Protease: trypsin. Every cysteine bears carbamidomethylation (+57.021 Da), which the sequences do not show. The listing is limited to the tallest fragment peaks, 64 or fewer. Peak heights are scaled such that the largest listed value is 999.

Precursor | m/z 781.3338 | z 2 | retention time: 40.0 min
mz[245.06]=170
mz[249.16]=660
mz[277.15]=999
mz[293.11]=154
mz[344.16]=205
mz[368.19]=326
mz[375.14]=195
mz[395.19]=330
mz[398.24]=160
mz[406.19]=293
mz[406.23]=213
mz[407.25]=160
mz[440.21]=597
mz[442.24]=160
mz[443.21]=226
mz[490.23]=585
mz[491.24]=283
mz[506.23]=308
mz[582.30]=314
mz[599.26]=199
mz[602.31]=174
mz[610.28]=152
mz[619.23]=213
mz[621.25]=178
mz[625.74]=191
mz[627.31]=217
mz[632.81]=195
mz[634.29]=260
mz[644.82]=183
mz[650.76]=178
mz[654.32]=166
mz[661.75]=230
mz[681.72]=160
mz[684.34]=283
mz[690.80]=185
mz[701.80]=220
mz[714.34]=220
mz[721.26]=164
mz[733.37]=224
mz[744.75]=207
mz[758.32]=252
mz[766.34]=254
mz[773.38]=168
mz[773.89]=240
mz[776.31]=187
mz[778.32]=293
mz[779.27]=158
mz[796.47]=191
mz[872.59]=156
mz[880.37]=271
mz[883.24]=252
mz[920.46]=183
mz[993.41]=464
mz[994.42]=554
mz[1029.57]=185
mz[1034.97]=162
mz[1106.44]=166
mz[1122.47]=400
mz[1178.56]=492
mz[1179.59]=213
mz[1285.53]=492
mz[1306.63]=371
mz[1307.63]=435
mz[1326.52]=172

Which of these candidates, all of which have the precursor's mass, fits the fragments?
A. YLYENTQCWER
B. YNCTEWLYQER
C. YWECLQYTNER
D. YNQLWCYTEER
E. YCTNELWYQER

Option A. The counts of b and y ions that match are 7 for A, 0 for B, 1 for C, 0 for D and 0 for E.

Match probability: 0.99
Annotation: 490.23 -> y3, 778.32 -> y5, 993.41 -> y7, 1122.47 -> y8, 1285.53 -> y9, 277.15 -> b2, 440.21 -> b3, 690.80 -> y10-18^2+, 766.34 -> b6-18, 249.16 -> a2, 406.19 -> int(LYE)